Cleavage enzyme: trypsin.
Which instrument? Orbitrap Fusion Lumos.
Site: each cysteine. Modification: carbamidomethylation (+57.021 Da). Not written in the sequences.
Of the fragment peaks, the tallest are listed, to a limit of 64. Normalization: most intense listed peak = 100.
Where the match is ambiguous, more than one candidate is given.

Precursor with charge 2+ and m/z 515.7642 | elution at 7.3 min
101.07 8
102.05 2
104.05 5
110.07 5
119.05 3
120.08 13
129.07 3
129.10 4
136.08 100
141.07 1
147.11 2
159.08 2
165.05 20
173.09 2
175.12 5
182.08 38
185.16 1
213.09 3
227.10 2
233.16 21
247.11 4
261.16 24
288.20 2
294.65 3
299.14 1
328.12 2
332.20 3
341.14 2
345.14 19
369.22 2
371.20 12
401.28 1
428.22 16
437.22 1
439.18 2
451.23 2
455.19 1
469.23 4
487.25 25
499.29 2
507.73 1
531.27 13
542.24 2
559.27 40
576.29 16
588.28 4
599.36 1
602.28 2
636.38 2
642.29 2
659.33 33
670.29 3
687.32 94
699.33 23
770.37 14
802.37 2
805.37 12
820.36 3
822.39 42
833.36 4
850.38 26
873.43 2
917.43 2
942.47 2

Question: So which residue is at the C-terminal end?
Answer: Lysine [K].

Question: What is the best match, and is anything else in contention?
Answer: LFAPDPENK, very strong, 99%

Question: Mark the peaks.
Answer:
y1+: 147.11
y4+: 487.25
y5+: 602.28
y6+: 699.33
y8+: 917.43
b2+: 261.16
b3+: 332.20
b7+: 770.37
y1-H2O+: 129.10
a2+: 233.16
imm(E): 102.05
imm(F): 120.08

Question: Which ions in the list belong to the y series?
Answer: y1, y4, y5, y6 and y8.